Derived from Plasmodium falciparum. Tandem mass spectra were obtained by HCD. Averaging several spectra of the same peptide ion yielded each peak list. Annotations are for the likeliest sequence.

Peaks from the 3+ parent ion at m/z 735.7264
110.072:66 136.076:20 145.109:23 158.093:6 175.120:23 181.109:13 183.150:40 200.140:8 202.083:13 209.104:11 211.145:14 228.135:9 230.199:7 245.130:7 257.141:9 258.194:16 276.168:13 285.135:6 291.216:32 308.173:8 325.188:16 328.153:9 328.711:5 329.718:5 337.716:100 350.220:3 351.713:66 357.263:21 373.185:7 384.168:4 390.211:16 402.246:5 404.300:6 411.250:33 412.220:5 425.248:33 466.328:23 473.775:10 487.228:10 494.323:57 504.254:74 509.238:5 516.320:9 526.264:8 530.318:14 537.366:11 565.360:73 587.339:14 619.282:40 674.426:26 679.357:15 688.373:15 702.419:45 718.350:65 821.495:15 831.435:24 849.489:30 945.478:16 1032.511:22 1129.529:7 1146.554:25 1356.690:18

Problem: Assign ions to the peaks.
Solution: {"y1": 175.120, "y2": 276.168, "y3": 390.211, "y4": 504.254, "y5": 619.282, "y6": 718.350, "y7": 831.435, "y8": 945.478, "y9": 1032.511, "y10": 1146.554, "y12": 1356.690, "b1": 258.194, "b2": 357.263, "b3": 494.323, "b4": 565.360, "b5": 702.419, "b5 2+": 351.713, "b6": 849.489, "b6 2+": 425.248, "b7 2+": 473.775, "b8 2+": 530.318, "b9 2+": 587.339, "y1-NH3": 158.093, "y3-NH3": 373.185, "y4-NH3": 487.228, "y10-NH3": 1129.529, "b11-NH3 2+": 679.357, "a1": 230.199, "a3": 466.328, "a4": 537.366, "a5": 674.426, "a6": 821.495, "internal HA-CO": 181.109, "internal PI-CO": 183.150, "internal IN-CO": 200.140, "internal NS": 202.083, "internal HA": 209.104, "internal PI": 211.145, "internal IN": 228.135, "internal FP": 245.130, "internal HF-CO": 257.141, "internal HF": 285.135, "internal VHA": 308.173, "internal PIN": 325.188, "internal PINS": 412.220, "internal PINSN": 526.264, "immonium H": 110.072, "tag ion": 145.109}

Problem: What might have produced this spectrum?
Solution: (+144.10)-LVHAHFPINSNIVDNNTR
Confidence: 0.99

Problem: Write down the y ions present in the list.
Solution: y1, y2, y3, y4, y5, y6, y7, y8, y9, y10 and y12.